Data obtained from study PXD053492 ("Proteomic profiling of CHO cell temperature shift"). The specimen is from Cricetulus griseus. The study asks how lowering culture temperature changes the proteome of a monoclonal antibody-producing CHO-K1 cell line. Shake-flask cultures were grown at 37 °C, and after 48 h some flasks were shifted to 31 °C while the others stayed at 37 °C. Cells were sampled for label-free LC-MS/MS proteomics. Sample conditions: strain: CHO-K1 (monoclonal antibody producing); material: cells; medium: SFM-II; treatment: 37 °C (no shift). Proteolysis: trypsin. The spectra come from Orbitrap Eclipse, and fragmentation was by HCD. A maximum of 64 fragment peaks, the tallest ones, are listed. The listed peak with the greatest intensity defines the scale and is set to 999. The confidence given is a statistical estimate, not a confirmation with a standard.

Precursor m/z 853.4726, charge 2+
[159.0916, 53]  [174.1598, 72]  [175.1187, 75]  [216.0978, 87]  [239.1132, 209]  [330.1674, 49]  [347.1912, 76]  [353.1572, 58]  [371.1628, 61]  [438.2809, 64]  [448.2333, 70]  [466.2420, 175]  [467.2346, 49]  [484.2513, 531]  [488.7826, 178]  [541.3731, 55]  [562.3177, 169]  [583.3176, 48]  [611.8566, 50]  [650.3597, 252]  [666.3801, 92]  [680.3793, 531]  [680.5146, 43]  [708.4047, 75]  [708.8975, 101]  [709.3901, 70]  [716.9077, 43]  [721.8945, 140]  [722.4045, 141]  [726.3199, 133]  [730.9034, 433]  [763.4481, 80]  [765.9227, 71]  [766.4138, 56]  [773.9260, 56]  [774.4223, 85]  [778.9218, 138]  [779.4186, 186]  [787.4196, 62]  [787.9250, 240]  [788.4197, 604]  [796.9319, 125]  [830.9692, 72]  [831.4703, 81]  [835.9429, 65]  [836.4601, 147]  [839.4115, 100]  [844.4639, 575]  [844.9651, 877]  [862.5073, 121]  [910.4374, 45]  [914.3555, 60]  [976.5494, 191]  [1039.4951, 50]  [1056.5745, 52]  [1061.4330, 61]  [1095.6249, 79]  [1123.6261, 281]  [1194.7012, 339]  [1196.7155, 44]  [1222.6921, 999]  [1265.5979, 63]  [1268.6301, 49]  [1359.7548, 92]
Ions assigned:
ion	m/z
y3 +TNL	347.1912
y4 +H	484.2513
y5 +V	583.3176
y9	1056.5745
b4	438.2809
b6 +PD	650.3597
b7 +I	763.4481
b8 +V	862.5073
b9 +N	976.5494
b9++	488.7826
b10 +F	1123.6261
b10++	562.3177
b11 +V	1222.6921
b11++	611.8566
b12 +H	1359.7548
b12++	680.3793
b13++ +T	730.9034
b14++ +N	787.9250
y3-NH3	330.1674
y4-H2O	466.2420
b13-H2O++	721.8945
b14-H2O++	778.9218
b14-NH3++	779.4186
a10	1095.6249
a11	1194.7012
precursor-H2O++	844.4639
precursor-NH3++	844.9651
TN internal	216.0978
HT internal	239.1132
HTN internal	353.1572
Candidate: APIRPDIVNFVHTNL
Conf.: near certain
Formula: C78H124N22O21; Intensity explained: 71%; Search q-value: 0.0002